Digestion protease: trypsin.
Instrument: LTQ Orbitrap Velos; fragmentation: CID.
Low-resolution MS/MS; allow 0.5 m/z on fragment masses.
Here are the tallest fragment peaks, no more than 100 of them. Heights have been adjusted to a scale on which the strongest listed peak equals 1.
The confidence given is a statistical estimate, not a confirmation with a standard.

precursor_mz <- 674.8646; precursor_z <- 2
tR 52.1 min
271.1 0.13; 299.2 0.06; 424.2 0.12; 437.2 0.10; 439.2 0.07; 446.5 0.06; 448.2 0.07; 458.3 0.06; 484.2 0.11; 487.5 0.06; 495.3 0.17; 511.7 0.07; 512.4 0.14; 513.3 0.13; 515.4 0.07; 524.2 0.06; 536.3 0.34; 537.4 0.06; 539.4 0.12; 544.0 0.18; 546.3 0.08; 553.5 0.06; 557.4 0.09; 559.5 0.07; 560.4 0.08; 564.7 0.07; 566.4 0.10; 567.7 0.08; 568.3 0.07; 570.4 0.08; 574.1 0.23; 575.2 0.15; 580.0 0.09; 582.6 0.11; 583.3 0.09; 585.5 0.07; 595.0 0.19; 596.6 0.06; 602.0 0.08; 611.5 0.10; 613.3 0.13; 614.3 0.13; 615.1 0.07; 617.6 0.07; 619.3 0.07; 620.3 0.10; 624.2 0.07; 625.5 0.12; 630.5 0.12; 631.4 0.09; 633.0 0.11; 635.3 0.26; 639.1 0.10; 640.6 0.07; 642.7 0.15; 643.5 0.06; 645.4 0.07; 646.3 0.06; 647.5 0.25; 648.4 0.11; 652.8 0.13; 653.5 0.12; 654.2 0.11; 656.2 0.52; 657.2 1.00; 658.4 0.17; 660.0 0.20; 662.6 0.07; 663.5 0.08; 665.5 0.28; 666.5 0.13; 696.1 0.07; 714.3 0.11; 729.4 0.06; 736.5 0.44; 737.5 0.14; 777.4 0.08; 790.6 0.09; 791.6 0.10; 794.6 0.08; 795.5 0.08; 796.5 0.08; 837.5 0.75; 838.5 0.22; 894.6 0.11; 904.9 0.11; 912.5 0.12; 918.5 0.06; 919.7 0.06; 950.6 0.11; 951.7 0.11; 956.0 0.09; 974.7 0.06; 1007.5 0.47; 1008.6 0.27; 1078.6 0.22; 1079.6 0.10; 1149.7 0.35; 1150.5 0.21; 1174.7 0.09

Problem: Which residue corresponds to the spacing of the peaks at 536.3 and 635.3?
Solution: Gap of 99.0 observed, consistent with residue mass 99.1 for valine (V).

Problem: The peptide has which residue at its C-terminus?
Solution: Arginine, symbol R.

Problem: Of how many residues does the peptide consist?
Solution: Number of residues: 13.

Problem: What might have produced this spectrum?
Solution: {"AKAAGVESVVFDR": "confident, 99%"}

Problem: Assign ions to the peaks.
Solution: b_3+ = 271.1, y_3+ = 437.2, y_4+ = 536.3, y_4+ M+1 = 537.4, y_5+ = 635.3, b_8+ = 714.3, b_10+ = 912.5, y_8+ = 950.6, y_9+ = 1007.5, y_9+ M+1 = 1008.6, y_10+ = 1078.6, y_10+ M+1 = 1079.6, y_11+ = 1149.7, y_11+ M+1 = 1150.5, b_12+ = 1174.7

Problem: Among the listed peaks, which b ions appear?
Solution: b3, b8, b10 and b12.

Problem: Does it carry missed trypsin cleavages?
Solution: No cut occurred after K2, so the count is 1.

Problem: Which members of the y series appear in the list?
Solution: y3, y4, y5, y8, y9, y10 and y11.

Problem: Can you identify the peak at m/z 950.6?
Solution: Identity of m/z 950.6: y_8+ - the last 8 residues (VESVVFDR), charge 1+.